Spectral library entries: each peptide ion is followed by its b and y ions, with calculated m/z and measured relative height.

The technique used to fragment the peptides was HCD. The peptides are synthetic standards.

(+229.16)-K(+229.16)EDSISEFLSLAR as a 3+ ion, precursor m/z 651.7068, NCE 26
175.12	17	y1
246.16	1	y2
294.22	2	b1(2+)
358.74	11	b2(2+)
359.24	4	y3
416.25	100	b3(2+)
446.27	5	y4
459.77	10	b4(2+)
516.31	17	b5(2+)
559.36	5	y5
559.83	7	b6(2+)
624.35	21	b7(2+)
697.88	14	b8(2+)
706.42	11	y6
754.42	11	b9(2+)
797.94	14	b10(2+)
835.47	4	y7
854.48	3	b11(2+)
890.00	11	b12(2+)
922.50	10	y8
1035.58	2	y9
1122.62	26	y10
1237.64	3	y11

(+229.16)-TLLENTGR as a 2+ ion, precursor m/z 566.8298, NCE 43
175.12	87	y1
232.14	21	y2
331.22	69	b1
333.19	14	y3
444.30	100	b2
447.23	59	y4
557.39	74	b3
576.27	21	y5
686.43	64	b4
689.36	25	y6
800.47	29	b5
802.44	26	y7
901.52	3	b6

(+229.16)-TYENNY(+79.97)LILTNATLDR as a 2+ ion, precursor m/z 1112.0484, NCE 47
175.12	100	y1
290.15	11	y2
331.22	65	b1
403.23	7	y3
494.28	26	b2
504.28	6	y4
575.31	7	y5
623.32	21	b3
689.36	4	y6
737.37	20	b4
790.41	4	y7
851.41	30	b5
903.49	4	y8
1094.44	7	b6
1129.66	2	y10
1207.52	3	b7

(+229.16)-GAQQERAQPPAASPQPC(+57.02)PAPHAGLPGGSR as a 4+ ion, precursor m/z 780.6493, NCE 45
175.12	24	y1
287.19	7	b1
358.23	10	b2
426.23	15	y9(2+)
450.25	9	b6(2+)
473.25	41	y5
474.75	7	y10(2+)
485.77	10	b7(2+)
486.29	13	b3
510.27	5	y11(2+)
549.80	100	b8(2+)
586.33	7	y6
598.32	29	b9(2+)
614.35	12	b4
643.35	42	y7
646.85	17	b10(2+)
682.37	83	b11(2+)
714.39	62	y8
717.89	75	b12(2+)
743.39	11	b5
761.40	80	b13(2+)
809.93	9	b14(2+)
851.45	23	y9
873.96	27	b15(2+)
899.49	7	b6
948.50	63	y10
953.48	10	b27(3+)
970.53	6	b7
1019.54	7	y11
1098.59	29	b8
1116.59	47	y12
1276.62	6	y13
1373.67	21	y14

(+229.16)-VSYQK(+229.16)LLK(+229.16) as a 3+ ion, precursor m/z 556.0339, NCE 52
329.24	100	b1
376.28	93	y1
416.27	90	b2
480.35	3	y4(2+)
489.36	57	y2
532.83	13	b5(2+)
579.33	41	b3
602.44	33	y3
707.39	40	b4

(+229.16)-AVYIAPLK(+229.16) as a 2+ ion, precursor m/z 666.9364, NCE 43
301.21	100	b1
376.28	59	y1
400.28	87	b2
489.36	10	y2
563.34	85	b3
586.41	82	y3
657.45	36	y4
676.42	35	b4
747.46	20	b5
770.53	6	y5
933.60	6	y6
1032.67	2	y7

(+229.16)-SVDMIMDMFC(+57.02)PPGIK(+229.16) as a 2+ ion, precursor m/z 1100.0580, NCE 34
317.20	9	b1
376.28	42	y1
416.27	8	b2
489.36	8	y2
531.30	47	b3
546.38	8	y3
643.43	22	y4
662.34	27	b4
740.49	100	y5
775.42	28	b5
900.52	16	y6
906.46	9	b6
1021.49	44	b7
1047.59	10	y7
1152.53	16	b8
1178.63	13	y8
1293.65	7	y9
1299.60	14	b9
1424.69	10	y10
1459.63	18	b10

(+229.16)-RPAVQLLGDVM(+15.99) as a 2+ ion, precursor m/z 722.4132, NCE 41
166.05	34	y1
265.12	10	y2
386.27	13	b1
391.25	45	b5(2+)
447.79	26	b6(2+)
504.33	17	b7(2+)
532.84	11	b8(2+)
554.36	12	b3
590.36	100	b9(2+)
639.89	2	b10(2+)
653.43	7	b4
781.49	23	b5
894.57	13	b6
1007.66	4	b7
1064.68	4	b8
1179.70	34	b9

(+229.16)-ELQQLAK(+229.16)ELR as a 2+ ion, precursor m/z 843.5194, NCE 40
175.12	50	y1
288.20	52	y2
359.21	100	b1
417.25	7	y3
472.30	43	b2
600.36	37	b3
607.87	3	y8(2+)
635.40	9	b7(2+)
664.42	6	y9(2+)
699.92	19	b8(2+)
728.41	46	b4
756.46	10	b9(2+)
774.50	5	y4
841.50	24	b5
845.54	18	y5
912.54	26	b6
958.62	18	y6
1086.68	18	y7
1214.74	24	y8
1269.79	6	b7
1327.83	27	y9
1398.84	6	b8
1511.92	23	b9

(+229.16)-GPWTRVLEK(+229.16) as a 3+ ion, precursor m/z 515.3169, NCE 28
287.19	15	b1
309.70	10	y3(2+)
376.28	67	y1
414.24	100	b5(2+)
463.77	15	b6(2+)
505.32	82	y2
570.32	50	b3
584.84	63	b8(2+)
618.40	66	y3
629.38	37	y8(2+)
671.37	10	b4
717.47	39	y4

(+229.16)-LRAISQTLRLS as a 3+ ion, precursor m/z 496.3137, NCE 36
106.05	18	y1
219.13	17	y2
250.18	35	b2(2+)
285.70	15	b3(2+)
343.25	14	b1
375.24	13	y3
385.76	10	b5(2+)
449.79	31	b6(2+)
488.32	27	y4
500.31	100	b7(2+)
556.85	52	b8(2+)
589.37	65	y5
634.90	11	b9(2+)
717.43	30	y6
804.46	69	y7
898.57	7	b6
988.58	11	y9